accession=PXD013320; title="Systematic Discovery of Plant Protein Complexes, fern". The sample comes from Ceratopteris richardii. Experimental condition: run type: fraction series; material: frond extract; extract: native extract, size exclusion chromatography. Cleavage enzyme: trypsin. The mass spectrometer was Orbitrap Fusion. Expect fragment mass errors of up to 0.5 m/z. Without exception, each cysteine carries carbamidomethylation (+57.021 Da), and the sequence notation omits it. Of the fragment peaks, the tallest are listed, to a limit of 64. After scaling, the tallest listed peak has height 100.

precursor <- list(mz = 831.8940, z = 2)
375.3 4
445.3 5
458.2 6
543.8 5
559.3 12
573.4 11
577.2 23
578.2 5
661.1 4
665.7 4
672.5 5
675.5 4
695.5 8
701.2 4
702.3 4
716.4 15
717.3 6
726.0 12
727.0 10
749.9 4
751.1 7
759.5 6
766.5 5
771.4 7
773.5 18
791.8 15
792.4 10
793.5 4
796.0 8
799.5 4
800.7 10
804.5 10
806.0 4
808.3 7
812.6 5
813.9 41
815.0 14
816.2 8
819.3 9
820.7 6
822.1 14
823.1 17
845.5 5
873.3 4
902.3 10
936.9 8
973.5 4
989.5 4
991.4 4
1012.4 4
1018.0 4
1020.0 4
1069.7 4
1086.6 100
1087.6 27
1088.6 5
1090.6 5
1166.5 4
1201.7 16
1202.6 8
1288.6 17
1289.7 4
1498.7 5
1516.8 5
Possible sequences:
- TGDTSDPSETVQNALK (0.99)
Mass error: -0.6 ppm; Share of listed intensity explained: 50%; Bond coverage: 11 of 15; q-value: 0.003; Source protein: Cyanobacterial aminoacyl-tRNA synthetase CAAD domain-containing protein (KP509_25G072200, A0A8T2RRK3); Position in protein: 64-79; Protein's organism: Ceratopteris richardii; Measured neutral mass: 1661.773 Da; Cleavage: one end was not made by the enzyme; Residues whose order the peaks leave open: T1-D3, N13-L15
Marked peaks: 1086.6 -> y_10 | 1087.6 -> y_10 iso1 | 577.2 -> b_6 | 773.5 -> y_7 | 1288.6 -> y_12 | 823.1 -> parent-18^2 | 1201.7 -> y_11 | 559.3 -> b_6-18 | 573.4 -> y_5 | 902.3 -> y_8 | 695.5 -> y_13^2 | 1202.6 -> y_11 iso1 | 1090.6 -> b_11 | 672.5 -> y_6 | 1498.7 -> b_15-18 | 578.2 -> b_6 iso1 | 1516.8 -> b_15 | 445.3 -> y_4 | 375.3 -> b_4 | 1289.7 -> y_12 iso1 | 989.5 -> y_9 | 991.4 -> b_10 | 973.5 -> b_10-18